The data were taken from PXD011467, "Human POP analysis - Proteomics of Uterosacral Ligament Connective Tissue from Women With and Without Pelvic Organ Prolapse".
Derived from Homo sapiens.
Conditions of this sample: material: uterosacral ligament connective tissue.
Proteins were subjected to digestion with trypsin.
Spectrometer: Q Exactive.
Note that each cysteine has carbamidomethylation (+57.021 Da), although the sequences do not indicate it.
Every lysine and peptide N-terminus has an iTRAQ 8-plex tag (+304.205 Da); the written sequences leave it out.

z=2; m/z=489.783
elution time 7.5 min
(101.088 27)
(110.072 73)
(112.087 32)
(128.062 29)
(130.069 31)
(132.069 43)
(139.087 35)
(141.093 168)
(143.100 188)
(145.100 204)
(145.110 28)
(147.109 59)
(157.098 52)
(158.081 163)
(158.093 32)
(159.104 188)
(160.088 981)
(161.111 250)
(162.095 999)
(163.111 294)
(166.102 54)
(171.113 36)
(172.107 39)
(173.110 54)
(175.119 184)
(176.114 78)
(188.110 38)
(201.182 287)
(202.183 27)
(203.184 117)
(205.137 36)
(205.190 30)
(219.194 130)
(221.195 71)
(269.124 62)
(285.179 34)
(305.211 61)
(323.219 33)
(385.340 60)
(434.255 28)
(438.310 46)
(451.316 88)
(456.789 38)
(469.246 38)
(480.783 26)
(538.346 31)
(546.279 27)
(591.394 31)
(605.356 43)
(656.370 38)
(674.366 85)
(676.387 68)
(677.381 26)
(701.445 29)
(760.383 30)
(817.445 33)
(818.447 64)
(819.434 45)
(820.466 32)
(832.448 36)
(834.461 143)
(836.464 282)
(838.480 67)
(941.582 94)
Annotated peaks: 175.119 is y1 +R | 605.356 is b4 | 676.387 is b5 +A | 158.093 is y1-NH3 | 480.783 is precursor-H2O++ | 112.087 is imm(R-NH3) | 305.211 is tag ion
Best hit: AASAAQR
Conf.: 0.90
Elemental formula: C33[13C]7H71N14[15N]O13 | Calculated mass: 977.5561 Da | Matched intensity: 7% | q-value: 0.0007 | Source protein: Talin-1 (TLN1, Q9Y490) | Species: Homo sapiens | Order not fixed by the main ion series: A1-A4